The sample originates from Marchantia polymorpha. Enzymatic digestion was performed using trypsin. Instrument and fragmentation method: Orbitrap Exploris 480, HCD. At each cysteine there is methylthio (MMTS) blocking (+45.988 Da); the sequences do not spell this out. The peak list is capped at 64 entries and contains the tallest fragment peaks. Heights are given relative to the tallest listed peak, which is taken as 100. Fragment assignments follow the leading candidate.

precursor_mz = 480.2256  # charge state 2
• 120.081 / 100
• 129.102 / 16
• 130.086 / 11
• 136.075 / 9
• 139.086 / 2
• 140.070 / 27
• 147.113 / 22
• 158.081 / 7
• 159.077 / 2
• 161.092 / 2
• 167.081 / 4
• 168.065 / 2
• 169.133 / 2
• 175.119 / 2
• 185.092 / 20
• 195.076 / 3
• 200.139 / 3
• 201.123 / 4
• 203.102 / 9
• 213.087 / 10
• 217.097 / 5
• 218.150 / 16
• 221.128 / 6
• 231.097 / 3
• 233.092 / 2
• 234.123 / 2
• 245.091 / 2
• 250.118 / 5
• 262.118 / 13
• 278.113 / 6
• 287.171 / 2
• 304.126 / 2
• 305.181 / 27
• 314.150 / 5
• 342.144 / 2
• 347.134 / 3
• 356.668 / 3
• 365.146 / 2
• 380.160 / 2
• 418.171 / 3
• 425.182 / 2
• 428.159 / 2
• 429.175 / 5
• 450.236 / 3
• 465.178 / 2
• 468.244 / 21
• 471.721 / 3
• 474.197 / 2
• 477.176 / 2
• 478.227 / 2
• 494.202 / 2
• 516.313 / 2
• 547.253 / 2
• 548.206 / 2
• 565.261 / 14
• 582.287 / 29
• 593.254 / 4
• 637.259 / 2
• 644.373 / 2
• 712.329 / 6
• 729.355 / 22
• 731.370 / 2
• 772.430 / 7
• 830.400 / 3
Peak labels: 147.113 [y1 +K], 218.150 [y2 +A], 305.181 [y3 +S], 468.244 [y4 +Y], 582.287 [y5 +N], 729.355 [y6 +F], 830.400 [y7 +T], 231.097 [b2 +ET], 129.102 [y1-H2O], 130.086 [y1-NH3], 200.139 [y2-H2O], 201.123 [y2-NH3], 287.171 [y3-H2O], 450.236 [y4-H2O], 565.261 [y5-NH3], 712.329 [y6-NH3], 356.668 [y6-NH3++], 213.087 [b2-H2O], 474.197 [b4-H2O], 637.259 [b5-H2O], 203.102 [a2], 159.077 [SA internal], 234.123 [FN-CO internal], 250.118 [NY-CO internal], 262.118 [FN internal], 278.113 [NY internal], 347.134 [NYS-H2O internal], 365.146 [NYS internal], 425.182 [FNY internal], 120.081 [Imm-F], 136.075 [Imm-Y]
Best match: ETFNYSAK (secure)
Modifications: none | Precursor mass error: -3.1 ppm | Residues whose order the peaks leave open: none